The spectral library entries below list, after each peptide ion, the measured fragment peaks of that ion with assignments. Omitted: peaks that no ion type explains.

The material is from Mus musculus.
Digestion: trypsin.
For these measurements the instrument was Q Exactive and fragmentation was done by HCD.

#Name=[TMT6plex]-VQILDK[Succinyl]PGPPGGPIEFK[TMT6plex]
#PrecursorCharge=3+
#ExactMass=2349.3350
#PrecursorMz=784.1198
#,m/z,int,ion
1,101.0714,230,Q immonium
2,120.0811,39,F immonium
3,212.1033,66,int. PGG
4,230.1703,999,tag ion
5,252.1346,61,int. PGP
6,309.1559,77,int. GPPG
7,376.2759,235,y1
8,463.2308,51,int. PGPPGG
9,523.3448,322,y2
10,537.3143,88,y8 2+
11,585.8399,430,y9 2+
12,634.3768,53,y3-H2O
13,652.3873,261,y3
14,662.8774,44,y11 2+
15,862.5236,141,y5
16,919.5457,66,y6
17,976.5645,73,y7
18,1026.6036,42,b6
19,1073.6208,128,y8
Confidence: probable, 90%